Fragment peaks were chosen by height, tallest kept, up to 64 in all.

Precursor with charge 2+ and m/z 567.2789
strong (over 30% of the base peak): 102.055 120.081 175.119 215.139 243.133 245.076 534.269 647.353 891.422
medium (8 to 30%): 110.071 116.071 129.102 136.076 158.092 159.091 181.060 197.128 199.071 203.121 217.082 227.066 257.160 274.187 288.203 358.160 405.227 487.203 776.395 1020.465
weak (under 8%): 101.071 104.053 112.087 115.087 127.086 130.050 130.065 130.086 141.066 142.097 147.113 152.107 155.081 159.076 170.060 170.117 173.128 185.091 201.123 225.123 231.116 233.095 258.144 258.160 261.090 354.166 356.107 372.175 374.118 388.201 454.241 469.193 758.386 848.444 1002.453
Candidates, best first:
1. LEDELEMVR - firm
Modifications: none | Elemental formula: C47H80N12O18S | Monoisotopic mass: 1132.5434 Da | Mass error: -0.2 ppm | Intensity explained: 72% | Bonds covered: 8 of 8
Peak labels: 175.119 [y1]; 274.187 [y2]; 405.227 [y3]; 534.269 [y4]; 647.353 [y5]; 776.395 [y6]; 891.422 [y7]; 1020.465 [y8]; 243.133 [b2]; 358.160 [b3]; 487.203 [b4]; 158.092 [y1-NH3]; 257.160 [y2-NH3]; 388.201 [y3-NH3]; 758.386 [y6-H2O]; 1002.453 [y8-H2O]; 225.123 [b2-H2O]; 469.193 [b4-H2O]; 215.139 [a2]; 203.121 [internal MV-CO]; 217.082 [internal ED-CO]; 227.066 [internal ED-H2O]; 231.116 [internal MV]; 233.095 [internal EM-CO]; 245.076 [internal ED]; 261.090 [internal EM]; 354.166 [internal ELE-H2O]; 356.107 [internal EDE-H2O]; 372.175 [internal ELE]; 374.118 [internal EDE]; 102.055 [immonium E]; 104.053 [immonium M]; 112.087 [immonium R-NH3]

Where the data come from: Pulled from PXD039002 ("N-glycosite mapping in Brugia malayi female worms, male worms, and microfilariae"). Species sampled: Brugia malayi. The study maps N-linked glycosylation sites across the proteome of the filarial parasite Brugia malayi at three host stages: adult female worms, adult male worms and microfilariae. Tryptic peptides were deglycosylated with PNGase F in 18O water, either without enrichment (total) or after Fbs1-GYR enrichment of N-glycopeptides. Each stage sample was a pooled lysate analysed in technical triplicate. Sample details: material: microfilariae; time: microfilariae; treatment: PNGase F deglycosylation in 18O water; extract: total tryptic peptides (no enrichment). The digestion used trypsin. Measured on Q Exactive (HCD).